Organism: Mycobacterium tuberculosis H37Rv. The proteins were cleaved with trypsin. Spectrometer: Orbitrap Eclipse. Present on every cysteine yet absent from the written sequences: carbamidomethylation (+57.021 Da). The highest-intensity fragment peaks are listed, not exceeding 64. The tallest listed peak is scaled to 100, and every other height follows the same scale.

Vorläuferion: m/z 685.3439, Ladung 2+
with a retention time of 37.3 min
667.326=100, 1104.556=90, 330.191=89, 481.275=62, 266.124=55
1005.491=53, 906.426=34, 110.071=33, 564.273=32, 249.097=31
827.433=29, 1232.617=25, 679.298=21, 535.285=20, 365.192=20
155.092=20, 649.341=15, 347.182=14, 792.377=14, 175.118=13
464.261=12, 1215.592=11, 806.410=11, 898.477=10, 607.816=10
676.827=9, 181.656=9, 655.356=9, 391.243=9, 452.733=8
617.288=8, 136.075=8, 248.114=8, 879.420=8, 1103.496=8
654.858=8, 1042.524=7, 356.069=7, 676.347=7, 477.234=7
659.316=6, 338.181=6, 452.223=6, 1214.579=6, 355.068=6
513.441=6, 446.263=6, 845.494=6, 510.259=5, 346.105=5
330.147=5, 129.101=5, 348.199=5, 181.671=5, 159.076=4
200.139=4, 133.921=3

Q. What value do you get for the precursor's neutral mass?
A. 1368.673 Da, obtained as 2 × (m/z − 1.00728).

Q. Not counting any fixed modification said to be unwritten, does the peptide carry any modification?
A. None to report.

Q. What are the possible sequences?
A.
* HQVVNLDSSGASR - high, 99%

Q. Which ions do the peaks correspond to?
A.
y11 1104.556
b2 266.124
y10 1005.491
y9 906.426
H immonium 110.071
y6 564.273
b2-NH3 249.097
y12 1232.617
y7 679.298
b3 365.192
b3-H2O 347.182
y8 792.377
y1 175.118
b4 464.261
y12-NH3 1215.592
b7 806.410
prec-NH3²⁺ 676.827
b2-H2O 248.114
internal-AS 159.076